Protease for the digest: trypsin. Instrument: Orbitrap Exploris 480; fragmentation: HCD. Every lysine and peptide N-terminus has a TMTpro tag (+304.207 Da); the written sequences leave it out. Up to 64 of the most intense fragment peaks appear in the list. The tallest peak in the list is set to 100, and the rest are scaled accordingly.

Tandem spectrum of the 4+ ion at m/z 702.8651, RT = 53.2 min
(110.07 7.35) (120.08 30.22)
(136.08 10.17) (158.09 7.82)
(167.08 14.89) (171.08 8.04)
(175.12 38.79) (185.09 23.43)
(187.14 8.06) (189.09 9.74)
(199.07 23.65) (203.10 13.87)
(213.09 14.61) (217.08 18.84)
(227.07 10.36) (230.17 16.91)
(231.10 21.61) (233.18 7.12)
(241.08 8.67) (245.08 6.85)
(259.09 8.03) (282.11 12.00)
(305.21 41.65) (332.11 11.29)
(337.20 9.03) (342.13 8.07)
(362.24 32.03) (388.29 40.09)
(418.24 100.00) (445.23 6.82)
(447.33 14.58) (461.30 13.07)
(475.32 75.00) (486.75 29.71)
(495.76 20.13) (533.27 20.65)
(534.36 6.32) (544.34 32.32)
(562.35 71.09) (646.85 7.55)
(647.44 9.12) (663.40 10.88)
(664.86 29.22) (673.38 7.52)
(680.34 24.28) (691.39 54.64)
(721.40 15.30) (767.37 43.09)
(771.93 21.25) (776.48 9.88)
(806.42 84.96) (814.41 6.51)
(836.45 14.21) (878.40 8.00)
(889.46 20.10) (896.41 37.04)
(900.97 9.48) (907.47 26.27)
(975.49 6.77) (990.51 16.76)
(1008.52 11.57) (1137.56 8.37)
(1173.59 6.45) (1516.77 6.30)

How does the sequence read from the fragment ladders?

Neutral precursor mass: 2807.431 Da, from m/z 702.8651 at charge 4+.

Starting from water plus a proton (19.018), the y series reads from the C-terminus:
y1 175.12: +156.10 = R
y 418.24: +243.12 = possibly G + W, or R + S
y 533.27: +115.03 = D
y 680.34: +147.07 = F
y 767.37: +87.03 = S
y 896.41: +129.04 = E
Last y ion to whole peptide (MH+): 1912.03 = an unresolved gap

b series, N-terminal end first, starting from the mass of a proton (1.007):
b1 362.24: +361.23 = G with the terminal +304.21
b2 475.32: +113.08 = L/I
b3 562.35: +87.03 = S
b4 691.39: +129.04 = E
b5 806.42: +115.03 = D
b6 907.47: +101.05 = T
b7 1008.52: +101.05 = T
b8 1137.56: +129.04 = E

b 1137.56 plus y 896.41 differs from the neutral mass plus two protons by 775.48 = an unresolved gap

These steps get as far as GLSEDTTE[775.48]ESFD[243.12]R, leaving the gaps open. Any L could be I.

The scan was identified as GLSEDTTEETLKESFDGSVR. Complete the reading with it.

The gap of 775.48 is ETLK(tmtpro), calculated 775.476.
The gap of 243.12 is GSV, calculated 243.122.
Calculated mass 2807.432 Da; observed 2807.431 Da.

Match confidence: near certain, 99%
Assigned peaks: 120.08 -> immonium F, 158.09 -> y1-NH3, 175.12 -> y1, 185.09 -> internal-TT-H2O, 189.09 -> internal-SE-CO, 199.07 -> internal-SE-H2O, 203.10 -> internal-TT, 213.09 -> internal-TE-H2O, 217.08 -> internal-SE, 227.07 -> internal-ED-H2O, 231.10 -> internal-TE, 241.08 -> internal-EE-H2O, 245.08 -> internal-ED, 259.09 -> internal-EE, 305.21 -> tag ion, 332.11 -> internal-SED, 362.24 -> b1, 418.24 -> y4, 447.33 -> a2, 475.32 -> b2, 533.27 -> y5, 534.36 -> a3, 544.34 -> b3-H2O, 562.35 -> b3, 647.44 -> internal-TLK, 663.40 -> a4, 664.86 -> y9^2+, 673.38 -> b4-H2O, 680.34 -> y6, 691.39 -> b4, 721.40 -> y10^2+, 767.37 -> y7, 771.93 -> y11^2+, 776.48 -> internal-ETLK, 806.42 -> b5, 836.45 -> y12^2+, 878.40 -> y8-H2O, 889.46 -> b6-H2O, 896.41 -> y8, 900.97 -> y13^2+, 907.47 -> b6, 990.51 -> b7-H2O, 1008.52 -> b7, 1137.56 -> b8